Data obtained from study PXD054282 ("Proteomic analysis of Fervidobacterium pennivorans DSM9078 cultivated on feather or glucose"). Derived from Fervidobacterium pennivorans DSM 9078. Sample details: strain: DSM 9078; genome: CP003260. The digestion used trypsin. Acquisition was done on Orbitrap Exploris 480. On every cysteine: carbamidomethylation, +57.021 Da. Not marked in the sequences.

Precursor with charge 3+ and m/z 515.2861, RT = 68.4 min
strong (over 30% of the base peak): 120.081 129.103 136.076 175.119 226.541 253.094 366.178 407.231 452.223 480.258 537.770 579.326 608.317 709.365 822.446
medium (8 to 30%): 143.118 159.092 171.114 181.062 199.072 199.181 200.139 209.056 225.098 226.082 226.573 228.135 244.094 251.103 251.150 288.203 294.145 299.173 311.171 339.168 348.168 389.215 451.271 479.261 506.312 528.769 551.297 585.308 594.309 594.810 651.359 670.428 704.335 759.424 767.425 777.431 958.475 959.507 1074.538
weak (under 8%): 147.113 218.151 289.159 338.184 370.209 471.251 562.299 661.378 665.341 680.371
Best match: GLVHVFNPTQYIR
Assignment confidence: 99%
Not ruled out: -
Mods: none; Precursor error: +3.7 ppm; Bond coverage: 8 of 12; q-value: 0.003; Organism: Fervidobacterium pennivorans; Precursor neutral mass: 1542.836 Da; Stretches of unproven order: G1-L2, V3-V5, F6-N7
Ion assignments: 120.081 (imm(F)); 136.076 (imm(Y)); 143.118 (a2); 171.114 (b2); 175.119 (y1); 288.203 (y2); 389.215 (y6^2); 451.271 (y3); 506.312 (b5); 562.299 (y4-NH3); 579.326 (y4); 680.371 (y5); 759.424 (y6-H2O); 767.425 (b7); 777.431 (y6)
Likely co-fragmented peptide: ENLIDHLTGVYNR (3+), giving 244.094 (b2); 551.297 (y4); 608.317 (y5); 709.365 (y6); 822.446 (y7); 959.507 (y8); 1074.538 (y9)